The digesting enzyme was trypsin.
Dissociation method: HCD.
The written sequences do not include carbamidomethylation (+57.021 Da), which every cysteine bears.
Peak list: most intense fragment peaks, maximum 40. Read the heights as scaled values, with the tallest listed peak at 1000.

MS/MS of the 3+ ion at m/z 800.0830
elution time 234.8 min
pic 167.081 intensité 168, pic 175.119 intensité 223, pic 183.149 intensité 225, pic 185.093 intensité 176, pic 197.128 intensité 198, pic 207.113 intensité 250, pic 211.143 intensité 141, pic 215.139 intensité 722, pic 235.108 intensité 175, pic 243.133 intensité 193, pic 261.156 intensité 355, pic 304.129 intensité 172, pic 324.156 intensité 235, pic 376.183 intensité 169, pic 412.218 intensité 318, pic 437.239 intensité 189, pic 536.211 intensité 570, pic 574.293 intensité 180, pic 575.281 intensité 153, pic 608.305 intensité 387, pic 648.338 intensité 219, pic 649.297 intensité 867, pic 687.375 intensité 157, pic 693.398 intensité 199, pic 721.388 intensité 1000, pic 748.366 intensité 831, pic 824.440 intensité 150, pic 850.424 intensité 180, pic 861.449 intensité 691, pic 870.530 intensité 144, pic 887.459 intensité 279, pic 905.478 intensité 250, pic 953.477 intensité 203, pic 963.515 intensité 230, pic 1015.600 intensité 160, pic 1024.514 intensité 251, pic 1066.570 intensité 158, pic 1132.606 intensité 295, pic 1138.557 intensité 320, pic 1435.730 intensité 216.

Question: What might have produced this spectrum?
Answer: EIPPELGNLPSLNYLVLCDNK - firm

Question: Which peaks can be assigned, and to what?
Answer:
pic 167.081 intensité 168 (int(PS-H2O)), pic 175.119 intensité 223 (none), pic 183.149 intensité 225 (int(IP-CO)), pic 185.093 intensité 176 (int(PS)), pic 197.128 intensité 198 (none), pic 207.113 intensité 250 (none), pic 211.143 intensité 141 (int(IP)), pic 215.139 intensité 722 (a2), pic 235.108 intensité 175 (none), pic 243.133 intensité 193 (b2), pic 261.156 intensité 355 (y2), pic 304.129 intensité 172 (none), pic 324.156 intensité 235 (int(PPE)), pic 376.183 intensité 169 (y3), pic 412.218 intensité 318 (int(NLPS)), pic 437.239 intensité 189 (b4), pic 536.211 intensité 570 (y4), pic 574.293 intensité 180 (none), pic 575.281 intensité 153 (int(PSLNY)), pic 608.305 intensité 387 (int(PPELGN)), pic 648.338 intensité 219 (none), pic 649.297 intensité 867 (y5), pic 687.375 intensité 157 (none), pic 693.398 intensité 199 (none), pic 721.388 intensité 1000 (none), pic 748.366 intensité 831 (y6), pic 824.440 intensité 150 (none), pic 850.424 intensité 180 (b8), pic 861.449 intensité 691 (y7), pic 870.530 intensité 144 (none), pic 887.459 intensité 279 (none), pic 905.478 intensité 250 (none), pic 953.477 intensité 203 (none), pic 963.515 intensité 230 (b9), pic 1015.600 intensité 160 (none), pic 1024.514 intensité 251 (y8), pic 1066.570 intensité 158 (none), pic 1132.606 intensité 295 (none), pic 1138.557 intensité 320 (y9), pic 1435.730 intensité 216 (y12).

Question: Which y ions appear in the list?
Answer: y2, y3, y4, y5, y6, y7, y8, y9 and y12.

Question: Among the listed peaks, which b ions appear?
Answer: b2, b4, b8 and b9.